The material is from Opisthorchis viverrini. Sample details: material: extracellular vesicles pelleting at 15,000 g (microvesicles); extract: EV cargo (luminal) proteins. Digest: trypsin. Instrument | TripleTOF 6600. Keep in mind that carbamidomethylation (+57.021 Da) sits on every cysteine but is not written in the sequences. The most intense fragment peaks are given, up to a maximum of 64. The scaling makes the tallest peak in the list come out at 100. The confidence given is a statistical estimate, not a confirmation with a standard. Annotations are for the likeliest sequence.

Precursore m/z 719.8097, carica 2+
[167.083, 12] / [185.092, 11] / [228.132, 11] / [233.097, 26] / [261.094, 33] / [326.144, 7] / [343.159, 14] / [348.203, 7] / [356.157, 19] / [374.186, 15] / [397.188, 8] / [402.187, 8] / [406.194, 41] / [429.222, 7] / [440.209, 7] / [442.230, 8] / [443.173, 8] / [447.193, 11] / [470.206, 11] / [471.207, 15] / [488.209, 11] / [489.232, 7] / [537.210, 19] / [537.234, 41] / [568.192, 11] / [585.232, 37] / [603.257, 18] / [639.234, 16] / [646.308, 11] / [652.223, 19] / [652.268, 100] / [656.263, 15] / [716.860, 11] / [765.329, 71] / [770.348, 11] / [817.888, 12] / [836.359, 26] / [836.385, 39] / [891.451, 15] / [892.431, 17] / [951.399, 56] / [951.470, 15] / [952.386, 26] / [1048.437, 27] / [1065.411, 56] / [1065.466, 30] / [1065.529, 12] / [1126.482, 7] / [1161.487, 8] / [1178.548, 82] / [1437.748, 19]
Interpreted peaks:
y(3) +CAR 406.194
y(4) +M 537.234
y(5) +D 652.268
y(6) +L 765.329
y(7) +A 836.385
y(8) +D 951.399
y(9) +N 1065.466
y(10) +L 1178.548
b(2) +EM 261.094
b(3) +L 374.186
b(4) +N 488.209
b(5) +D 603.257
y(9)-NH3 1048.437
y(10)-NH3 1161.487
b(3)-H2O 356.157
b(4)-H2O 470.206
b(5)-H2O 585.232
b(6)-H2O 656.263
b(7)-NH3 770.348
a(2) 233.097
Peptide call: EMLNDALDMCAR 99%
Mods: only the fixed ones
Chemical formula: C56H95N17O21S3
Error: -0.1 ppm
Matched intensity: 61%
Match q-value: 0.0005
From protein: Dynein light chain (T265_01525, A0A074ZZG4)
Protein's organism: Opisthorchis viverrini
Precursor neutral mass: 1437.605 Da
Order not fixed by the main ion series: E1-M2, C10-R12